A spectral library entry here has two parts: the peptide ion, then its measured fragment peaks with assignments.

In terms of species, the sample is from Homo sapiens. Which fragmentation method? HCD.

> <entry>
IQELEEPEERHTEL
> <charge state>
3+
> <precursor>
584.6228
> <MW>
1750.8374
Mass;relative abundance;annotation
102.055;240;E immonium
129.102;103;
131.118;647;
136.076;506;
147.113;122;
197.128;219;
199.072;84;
208.097;154;
214.156;80;a2
215.139;438;
225.124;597;b2-NH3
231.098;247;internal-TE
240.097;74;internal-QE-H2O
241.082;215;internal-EE-H2O
242.150;779;b2
243.133;516;y2-H2O
258.109;173;internal-QE
259.092;304;internal-EE
310.176;124;
326.172;102;
354.166;314;b3-NH3
371.193;252;b3
372.177;193;internal-ELE
431.147;77;
440.202;136;
482.224;79;
483.208;104;
495.717;80;
496.744;118;y8-H2O^2
497.237;103;y8-NH3^2
497.556;76;
505.750;687;y8^2
534.922;81;
540.922;276;
552.259;91;
561.265;403;y9-H2O^2
570.271;158;y9^2
572.310;77;
602.281;106;
616.780;167;
625.786;297;y10-H2O^2
634.792;279;y10^2
655.352;146;y5
681.302;186;
682.321;107;
690.309;185;
691.333;359;y11^2
701.349;80;
737.845;102;b12-NH3^2
745.825;122;
746.849;448;y12-H2O^2
755.854;691;y12^2
767.317;94;
784.394;184;y6
788.383;175;
802.367;144;b13-NH3^2
810.879;240;b13^2
811.374;583;y13-NH3^2
819.885;164;y13^2
879.396;102;
898.364;120;
1010.490;1000;y8
1139.536;195;y9
1268.576;137;y10
END
Assignment confidence: 0.99

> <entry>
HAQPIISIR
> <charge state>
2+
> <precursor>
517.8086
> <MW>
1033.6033
Mass;relative abundance;annotation
110.071;540;H immonium
120.081;141;
127.087;36;
129.102;207;
136.076;264;
136.086;31;
138.066;37;
147.112;37;
149.044;23;
155.081;63;
167.055;100;
175.119;153;y1
181.108;289;a2
183.149;45;internal-PI-CO
201.124;24;internal-IS
209.103;805;b2
211.144;23;internal-PI
216.134;63;
239.091;88;
239.149;40;
251.103;51;
258.143;21;
259.104;21;
281.052;22;
299.061;423;
301.140;103;
302.122;68;
319.151;628;b3-H2O
337.161;185;b3
339.170;125;
344.976;55;
349.731;21;y6^2
359.028;65;
375.236;48;y3
404.754;45;y7-H2O^2
407.273;34;
415.036;81;
416.208;228;
435.712;24;
444.718;44;
460.252;39;
484.286;100;
488.320;57;y4
500.285;51;
508.804;41;prec-H2O^2
563.319;24;
580.285;58;
585.335;37;
613.329;136;
618.346;58;
658.342;23;
677.334;144;
681.436;22;
698.454;1000;y6
729.384;60;
734.355;168;
798.445;141;
808.500;52;y7-H2O
809.493;158;y7-NH3
826.513;684;y7
831.411;21;
888.434;42;
891.417;51;
897.549;480;y8
END
Assignment confidence: 0.99

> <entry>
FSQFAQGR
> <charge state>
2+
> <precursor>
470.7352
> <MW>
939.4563
Mass;relative abundance;annotation
111.778;17;
115.087;15;
120.081;1000;F immonium
129.102;36;
143.118;15;
158.092;27;y1-NH3
159.092;20;
161.298;17;
162.091;149;
168.520;16;
170.148;15;
175.119;112;y1
181.061;23;
189.102;23;
197.917;20;
199.072;17;
199.793;16;
200.103;40;internal-AQ
207.113;324;a2
213.993;40;
215.114;20;y2-NH3
216.098;117;internal-SQ
217.098;41;b2-H2O
219.115;24;internal-FA
230.130;70;
230.149;19;
231.112;47;
232.139;228;y2
234.123;20;
235.108;107;b2
258.121;19;
259.108;23;
300.136;34;
325.160;21;
328.128;30;
330.145;23;
343.171;36;y3-NH3
344.680;359;
345.149;31;
347.170;36;internal-QFA
360.197;174;y3
363.166;35;b3
365.171;24;
396.197;49;
398.018;23;
414.210;36;y4-NH3
431.236;616;y4
447.114;83;
465.963;25;
479.982;89;
480.966;39;
492.437;23;
529.136;25;
534.231;97;
561.280;31;y5-NH3
578.303;945;y5
605.268;49;
688.352;52;
689.339;217;y6-NH3
706.364;348;y6
775.382;47;y7-H2O
793.397;284;y7
916.521;31;
955.250;26;
END
Assignment confidence: 0.99

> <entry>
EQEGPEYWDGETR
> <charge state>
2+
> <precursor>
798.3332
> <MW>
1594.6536
Mass;relative abundance;annotation
101.072;78;Q immonium
102.056;313;a1
115.087;47;
127.087;126;internal-GP-CO
129.066;618;
129.075;36;
129.102;233;
130.087;51;
133.043;36;
136.076;202;Y immonium
147.077;189;
147.113;163;
155.081;205;internal-GP
158.093;43;y1-NH3
159.077;42;internal-EG-CO
167.082;40;
175.119;384;y1
185.092;99;
187.071;104;internal-EG
195.077;120;
199.107;151;internal-PE-CO
200.139;45;
208.108;75;
212.103;256;
213.087;34;
222.087;37;
223.072;125;
227.103;539;internal-PE
240.098;954;b2-H2O
241.082;252;b2-NH3
244.165;156;
258.109;246;b2
259.140;37;y2-NH3
266.115;106;internal-EGP-H2O
272.171;35;
276.167;509;y2
284.124;269;internal-EGP
298.104;43;
352.116;164;
367.162;99;
369.143;142;b3-H2O
390.165;138;internal-PEY
395.155;176;
395.233;38;
409.134;43;
413.169;47;internal-EGPE
426.161;81;b4-H2O
462.231;1000;y4
576.754;82;y9^2
577.257;477;y5
748.366;106;
756.859;34;
757.360;93;
761.365;83;
763.337;771;y6
926.400;590;y7
978.378;38;
1037.422;101;
1055.435;91;y8
1152.497;328;y9
1153.478;180;
1209.520;345;y10
1320.534;44;
1338.545;208;
END
Assignment confidence: 0.99

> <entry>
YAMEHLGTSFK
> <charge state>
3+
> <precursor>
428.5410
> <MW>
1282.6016
Mass;relative abundance;annotation
110.072;113;H immonium
119.049;92;
120.081;131;F immonium
127.087;78;
129.102;117;y1-H2O
130.086;72;y1-NH3
136.076;1000;Y immonium
147.044;33;
147.113;114;y1
155.081;17;
167.053;41;
175.090;82;internal-AM-CO
175.119;27;
203.085;43;internal-AM
207.113;263;a2
208.953;55;
221.103;18;
223.155;23;internal-HL-CO
228.097;18;
233.095;29;internal-ME-CO
235.107;81;b2
249.098;46;internal-EH-H2O
251.150;36;internal-HL
261.090;23;internal-ME
267.108;46;internal-EH
294.181;55;y2
342.684;18;
359.028;113;
380.139;18;internal-MEH-H2O
380.194;18;internal-EHL
381.213;41;y3
386.210;14;y7-H2O^2
395.216;208;y7^2
398.149;76;internal-MEH
401.287;14;
441.193;23;
450.731;61;y8-H2O^2
459.737;46;y8^2
469.186;57;internal-AMEH
482.259;29;y4
486.244;18;
492.744;24;
507.743;19;
511.233;18;internal-MEHL
521.271;33;y5-H2O
525.257;110;y9^2
539.282;250;y5
551.773;17;y10-H2O^2
554.277;23;
560.775;235;y10^2
582.269;41;
630.360;17;
632.254;16;b5
643.322;15;
652.365;180;y6
726.453;21;
734.364;15;
740.346;16;
771.421;18;
789.425;142;y7
809.358;21;
900.453;36;y8-H2O
918.467;99;y8
956.433;15;
END
Assignment confidence: 0.99